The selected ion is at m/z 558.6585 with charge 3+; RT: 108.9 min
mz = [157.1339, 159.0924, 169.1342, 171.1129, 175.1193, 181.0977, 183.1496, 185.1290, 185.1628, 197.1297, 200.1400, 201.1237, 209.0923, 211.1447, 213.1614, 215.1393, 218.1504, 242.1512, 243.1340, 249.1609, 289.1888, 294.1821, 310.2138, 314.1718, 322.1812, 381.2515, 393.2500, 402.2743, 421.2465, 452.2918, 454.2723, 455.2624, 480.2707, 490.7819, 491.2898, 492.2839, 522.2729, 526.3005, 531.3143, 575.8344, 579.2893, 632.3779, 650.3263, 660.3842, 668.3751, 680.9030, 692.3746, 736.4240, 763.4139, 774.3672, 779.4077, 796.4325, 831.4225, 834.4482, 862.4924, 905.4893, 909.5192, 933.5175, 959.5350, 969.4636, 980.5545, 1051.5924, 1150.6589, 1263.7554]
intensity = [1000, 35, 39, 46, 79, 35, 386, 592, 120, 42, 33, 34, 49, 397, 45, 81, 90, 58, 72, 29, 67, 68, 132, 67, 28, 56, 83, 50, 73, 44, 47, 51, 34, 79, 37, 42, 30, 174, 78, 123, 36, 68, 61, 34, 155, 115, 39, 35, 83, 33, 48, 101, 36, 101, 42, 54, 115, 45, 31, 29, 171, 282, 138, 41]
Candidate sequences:
1) ALEPLVAALQHELAAK - very strong
Modified residues: none
Elemental formula: C76H128N20O22
Calculated monoisotopic mass: 1672.9512 Da
Bond coverage: 13 of 15
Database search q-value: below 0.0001
Precursor neutral mass: 1672.954 Da
Residues the ladder does not order: A1-L2, A15-K16
Peak identities: 157.1339 a2, 171.1129 int(VA), 183.1496 int(PL-CO), 185.1290 b2, 200.1400 y2-H2O, 201.1237 y2-NH3, 211.1447 int(PL), 213.1614 int(LV), 215.1393 int(LE-CO), 218.1504 y2, 242.1512 int(LQ), 243.1340 int(LE), 289.1888 y3, 310.2138 int(PLV), 314.1718 b3, 381.2515 int(PLVA), 402.2743 y4, 452.2918 int(PLVAA), 454.2723 y13(3+), 455.2624 y8(2+), 490.7819 y9(2+), 526.3005 y10(2+), 531.3143 y5, 575.8344 y11(2+), 632.3779 y12(2+), 668.3751 y6, 680.9030 y13(2+), 736.4240 y14-H2O(2+), 779.4077 y7-NH3, 796.4325 y7, 909.5192 y8, 980.5545 y9, 1051.5924 y10, 1150.6589 y11, 1263.7554 y12

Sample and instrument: The sample was obtained from Bombyx mori. Sample details: material: whole animal; time: pupa, day 3 post-pupation; stage: pupa. Protease used: trypsin. Setup: Orbitrap Exploris 480, HCD.